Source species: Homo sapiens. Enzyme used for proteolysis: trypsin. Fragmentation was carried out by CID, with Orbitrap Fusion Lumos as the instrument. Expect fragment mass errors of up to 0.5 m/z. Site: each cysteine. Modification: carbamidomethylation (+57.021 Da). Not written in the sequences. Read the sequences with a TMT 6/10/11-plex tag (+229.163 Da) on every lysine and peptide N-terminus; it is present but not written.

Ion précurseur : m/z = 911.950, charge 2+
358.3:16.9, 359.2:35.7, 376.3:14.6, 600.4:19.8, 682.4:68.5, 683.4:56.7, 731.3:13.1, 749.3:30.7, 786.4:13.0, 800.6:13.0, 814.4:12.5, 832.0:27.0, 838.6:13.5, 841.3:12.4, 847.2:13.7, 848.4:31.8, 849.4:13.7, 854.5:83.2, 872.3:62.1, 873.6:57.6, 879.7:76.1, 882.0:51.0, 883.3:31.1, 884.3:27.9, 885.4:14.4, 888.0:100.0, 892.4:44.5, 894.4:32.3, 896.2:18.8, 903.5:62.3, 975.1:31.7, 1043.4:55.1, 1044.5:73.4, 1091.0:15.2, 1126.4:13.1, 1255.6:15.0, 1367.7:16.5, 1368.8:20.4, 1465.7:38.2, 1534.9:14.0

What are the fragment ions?
m/z 359.2: y3 +SPR
m/z 682.4: y6 +PLL
m/z 849.4: y7 +S[Phospho]
m/z 1465.7: y12
m/z 358.3: b1 +Q
m/z 600.4: b3 +LE
m/z 731.3: b4 +M
m/z 376.3: y7-H3PO4^2
m/z 1367.7: y12-H3PO4
m/z 1043.4: b7-H3PO4
m/z 1534.9: b11-NH3

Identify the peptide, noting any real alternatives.
* QLEMENS[Phospho]PLLSPR (98%)

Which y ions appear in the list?
y3, y6, y7 and y12.